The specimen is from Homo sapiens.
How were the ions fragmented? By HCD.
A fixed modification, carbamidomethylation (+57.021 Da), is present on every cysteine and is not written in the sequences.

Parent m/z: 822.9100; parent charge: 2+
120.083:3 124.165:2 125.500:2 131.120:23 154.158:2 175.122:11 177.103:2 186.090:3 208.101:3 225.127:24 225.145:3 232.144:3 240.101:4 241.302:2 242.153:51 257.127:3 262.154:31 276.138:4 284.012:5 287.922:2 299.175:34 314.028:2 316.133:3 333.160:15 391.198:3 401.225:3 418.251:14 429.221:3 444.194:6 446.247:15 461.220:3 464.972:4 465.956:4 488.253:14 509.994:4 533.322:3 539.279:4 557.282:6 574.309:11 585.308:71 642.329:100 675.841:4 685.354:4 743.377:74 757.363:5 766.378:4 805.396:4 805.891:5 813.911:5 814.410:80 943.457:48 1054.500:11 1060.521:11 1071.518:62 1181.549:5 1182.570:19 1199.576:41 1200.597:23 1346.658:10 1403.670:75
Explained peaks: 175.122 is y(1) +R, 262.154 is y(2) +S, 391.198 is y(3) +E, 488.253 is y(4) +P, 585.308 is y(5) +P, 642.329 is y(6) +G, 743.377 is y(7) +T, 814.410 is y(8) +A, 943.457 is y(9) +E, 1071.518 is y(10) +Q, 1199.576 is y(11) +Q, 1346.658 is y(12) +F, 1403.670 is y(13) +G, 766.378 is y(14) 2+ +Q, 242.153 is b(2) +LQ, 299.175 is b(3) +G, 446.247 is b(4) +F, 574.309 is b(5) +Q, 1060.521 is b(10), 1054.500 is y(10)-NH3, 757.363 is y(14)-H2O 2+, 225.127 is b(2)-NH3, 429.221 is b(4)-NH3, 557.282 is b(5)-NH3, 418.251 is a(4), 813.911 is parent-H2O 2+, 186.090 is internal QG, 257.127 is internal QQ, 276.138 is internal FQ, 333.160 is internal QGF, 461.220 is internal QGFQ, 120.083 is imm F
Top hit: LQGFQQEATGPPESR [very strong]
Modified residues: none
Chemical formula: C70H109N21O25
Protein match: Coiled-coil domain-containing protein 40 (CCDC40, Q4G0X9)
Taxon: Homo sapiens
Precursor neutral mass: 1643.805 Da
Residues the ladder does not order: none